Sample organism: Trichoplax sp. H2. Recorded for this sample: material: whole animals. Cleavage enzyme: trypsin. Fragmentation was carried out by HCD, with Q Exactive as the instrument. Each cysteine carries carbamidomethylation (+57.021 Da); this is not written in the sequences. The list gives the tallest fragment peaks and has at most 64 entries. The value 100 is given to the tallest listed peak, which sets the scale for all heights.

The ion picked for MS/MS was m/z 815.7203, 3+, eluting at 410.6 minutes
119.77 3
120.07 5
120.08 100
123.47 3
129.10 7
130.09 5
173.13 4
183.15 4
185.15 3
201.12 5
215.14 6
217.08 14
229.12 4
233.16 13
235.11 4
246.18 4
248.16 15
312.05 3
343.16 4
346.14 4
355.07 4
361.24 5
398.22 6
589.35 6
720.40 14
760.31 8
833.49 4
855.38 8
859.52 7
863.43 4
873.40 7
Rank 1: FLHCDSIFTDFNDIMVEITK, probability 0.90
Formula: C110H165N25O34S2
Monoisotopic mass: 2444.1392 Da
Error: -0.1 ppm
Share of listed intensity explained: 82%
Bond coverage: 7 of 19
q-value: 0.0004
Precursor neutral mass: 2444.139 Da
Stretches of unproven order: F1-H3, C4-S6, F8-I14, V16-E17, T19-K20
Ion assignments: 120.08 immonium F | 129.10 y1-H2O | 130.09 y1-NH3 | 173.13 int SI-CO | 201.12 int SI | 215.14 int IT | 217.08 int TD | 229.12 int DI | 233.16 a2 | 248.16 y2 | 343.16 int NDI | 361.24 y3 | 398.22 b3 | 589.35 y5 | 720.40 y6 | 760.31 b6 | 855.38 b7-H2O | 873.40 b7